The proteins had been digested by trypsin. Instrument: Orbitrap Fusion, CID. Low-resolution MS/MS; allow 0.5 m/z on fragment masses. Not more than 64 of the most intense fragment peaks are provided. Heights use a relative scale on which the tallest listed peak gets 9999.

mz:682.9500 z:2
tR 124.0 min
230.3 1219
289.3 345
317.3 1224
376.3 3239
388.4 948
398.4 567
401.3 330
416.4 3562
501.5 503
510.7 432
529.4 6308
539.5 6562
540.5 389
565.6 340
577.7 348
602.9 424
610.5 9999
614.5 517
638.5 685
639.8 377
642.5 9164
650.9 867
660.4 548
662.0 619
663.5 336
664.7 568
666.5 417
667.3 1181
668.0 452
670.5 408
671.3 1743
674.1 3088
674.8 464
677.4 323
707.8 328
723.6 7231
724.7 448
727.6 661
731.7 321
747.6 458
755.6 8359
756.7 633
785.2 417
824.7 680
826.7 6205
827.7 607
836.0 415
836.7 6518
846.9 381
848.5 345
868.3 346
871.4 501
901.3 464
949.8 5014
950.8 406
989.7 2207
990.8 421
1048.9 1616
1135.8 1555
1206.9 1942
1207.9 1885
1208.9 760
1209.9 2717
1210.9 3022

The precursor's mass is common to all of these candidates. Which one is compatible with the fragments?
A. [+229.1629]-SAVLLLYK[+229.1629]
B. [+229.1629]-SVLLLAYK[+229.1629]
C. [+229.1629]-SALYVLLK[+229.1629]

Select B ([+229.1629]-SVLLLAYK[+229.1629]). Matched b and y ions: 7 for A, 14 for B and 8 for C.

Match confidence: very strong
Peak identities:
610.5	y3
642.5	b4
755.6	b5
723.6	y4
539.5	y2
836.7	y5
529.4	b3
826.7	b6
949.8	y6
416.4	b2
376.3	y1
674.1	parent-H2O++
989.7	b7
1048.9	y7
317.3	b1
388.4	a2
756.7	b5 isotope
827.7	b6 isotope
398.4	b2-H2O
501.5	a3
724.7	y4 isotope
990.8	b7 isotope
950.8	y6 isotope
540.5	y2 isotope
289.3	a1